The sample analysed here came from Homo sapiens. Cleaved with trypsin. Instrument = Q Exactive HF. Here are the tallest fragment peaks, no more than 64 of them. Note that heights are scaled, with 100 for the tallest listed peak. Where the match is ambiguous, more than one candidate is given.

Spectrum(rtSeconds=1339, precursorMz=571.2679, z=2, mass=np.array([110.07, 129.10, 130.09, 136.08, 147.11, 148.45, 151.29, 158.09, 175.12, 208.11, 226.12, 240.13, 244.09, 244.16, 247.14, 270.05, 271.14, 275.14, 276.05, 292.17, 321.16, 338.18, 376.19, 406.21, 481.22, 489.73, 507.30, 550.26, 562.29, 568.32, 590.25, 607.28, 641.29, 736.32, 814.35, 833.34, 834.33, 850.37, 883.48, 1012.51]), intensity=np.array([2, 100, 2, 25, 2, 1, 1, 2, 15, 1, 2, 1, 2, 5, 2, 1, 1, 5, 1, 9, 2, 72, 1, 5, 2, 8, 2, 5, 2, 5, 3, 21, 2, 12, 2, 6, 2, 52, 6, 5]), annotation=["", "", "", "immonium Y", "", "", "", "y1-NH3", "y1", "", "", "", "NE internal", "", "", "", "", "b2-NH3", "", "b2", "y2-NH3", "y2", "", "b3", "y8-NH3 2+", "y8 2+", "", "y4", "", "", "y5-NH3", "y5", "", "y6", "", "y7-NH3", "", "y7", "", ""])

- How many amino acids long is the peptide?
  9 amino acid residues.

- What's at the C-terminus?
  Residue: arginine (R).

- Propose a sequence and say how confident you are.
  YKNEGPDYR, almost certain, 99%

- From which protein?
  Pleckstrin homology domain-containing family A member 5 (PLEKHA5, Q9HAU0), residues 797 to 805.

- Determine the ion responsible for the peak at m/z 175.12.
  Identity of m/z 175.12: y1 - the last residue (R), charge 1+.

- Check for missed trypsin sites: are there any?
  n = 1; after K2.